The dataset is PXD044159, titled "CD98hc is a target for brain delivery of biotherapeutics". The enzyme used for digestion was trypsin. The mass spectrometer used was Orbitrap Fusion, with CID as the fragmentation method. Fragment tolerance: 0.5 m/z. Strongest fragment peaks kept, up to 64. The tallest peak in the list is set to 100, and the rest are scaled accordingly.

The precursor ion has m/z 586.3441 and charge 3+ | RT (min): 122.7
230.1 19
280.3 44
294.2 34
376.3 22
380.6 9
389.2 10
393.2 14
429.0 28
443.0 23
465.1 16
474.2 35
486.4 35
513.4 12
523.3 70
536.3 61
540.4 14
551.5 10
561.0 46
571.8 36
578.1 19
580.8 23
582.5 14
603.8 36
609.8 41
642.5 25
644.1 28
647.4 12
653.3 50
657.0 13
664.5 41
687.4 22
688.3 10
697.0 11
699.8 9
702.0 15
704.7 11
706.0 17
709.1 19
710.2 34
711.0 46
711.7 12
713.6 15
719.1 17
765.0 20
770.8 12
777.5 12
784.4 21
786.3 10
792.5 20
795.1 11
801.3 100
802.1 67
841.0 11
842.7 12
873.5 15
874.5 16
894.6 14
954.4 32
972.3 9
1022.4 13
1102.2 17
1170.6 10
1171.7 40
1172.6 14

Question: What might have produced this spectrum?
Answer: [TMT6plex]-K[TMT6plex]PTVSVFSMFR
Certainty: almost certain, 99%
Other candidates: none found

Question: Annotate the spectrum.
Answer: y4 540.4; y5 687.4; y6 786.3; y7 873.5; y8 972.3; y10 1170.6; b1++ 294.2; b4++ 443.0; b5++ 486.4; b6++ 536.3; b7++ 609.8; b8++ 653.3; b8-H2O++ 644.1; y5 13C 688.3

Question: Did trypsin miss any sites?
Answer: It has none.

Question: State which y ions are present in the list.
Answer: y4, y5, y6, y7, y8 and y10.